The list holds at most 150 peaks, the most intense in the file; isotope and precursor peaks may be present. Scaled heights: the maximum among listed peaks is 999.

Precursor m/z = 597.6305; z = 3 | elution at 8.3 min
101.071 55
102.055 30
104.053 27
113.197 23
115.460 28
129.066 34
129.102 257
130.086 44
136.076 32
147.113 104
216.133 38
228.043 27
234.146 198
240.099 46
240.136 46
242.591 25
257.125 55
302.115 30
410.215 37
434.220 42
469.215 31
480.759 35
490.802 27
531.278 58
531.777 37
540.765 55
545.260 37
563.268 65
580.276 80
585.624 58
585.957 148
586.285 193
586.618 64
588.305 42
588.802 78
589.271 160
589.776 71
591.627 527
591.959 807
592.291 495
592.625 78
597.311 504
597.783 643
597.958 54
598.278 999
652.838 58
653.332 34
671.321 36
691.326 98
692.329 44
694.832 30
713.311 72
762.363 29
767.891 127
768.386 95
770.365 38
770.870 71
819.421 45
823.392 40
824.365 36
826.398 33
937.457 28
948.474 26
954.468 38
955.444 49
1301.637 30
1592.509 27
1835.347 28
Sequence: QQTEKDLEKQEAESK
Confidence in the match: almost certain, 99%
Precursor mass error: +0.2 ppm
Intensity explained: 51%
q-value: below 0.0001
Protein match: Translation initiation factor IF-2 (infB, F0RCH9)
Location: 351-365
Precursor neutral mass: 1789.870 Da
Assignments:
- 101.071: a1
- 102.055: immonium E
- 129.102: y1-H2O
- 130.086: y1-NH3
- 147.113: y1
- 216.133: y2-H2O
- 234.146: y2
- 240.099: b2-NH3
- 257.125: b2
- 410.215: y7^2
- 434.220: y4
- 531.278: y9^2
- 531.777: y9^2 13C
- 545.260: y5-H2O
- 563.268: y5
- 580.276: y10-NH3^2
- 591.627: prec-H2O^3
- 591.959: prec-NH3^3
- 592.291: prec-NH3^3 13C
- 592.625: prec-NH3^3 13C2
- 652.838: y11^2
- 691.326: y6
- 692.329: y6 13C
- 713.311: b6-NH3
- 767.891: y13^2
- 768.386: y13^2 13C
- 770.365: b13-H2O^2
- 770.870: b13-NH3^2
- 819.421: y7
- 823.392: y14-NH3^2
- 826.398: b7-NH3
- 948.474: y8
- 955.444: b8-NH3

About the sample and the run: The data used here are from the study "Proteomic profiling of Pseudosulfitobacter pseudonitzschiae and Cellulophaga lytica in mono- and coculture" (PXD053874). Organisms in this study: Cellulophaga lytica and Pseudosulfitobacter pseudonitzschiae. The proteins had been digested by trypsin. These are HCD spectra acquired on Orbitrap Exploris 480.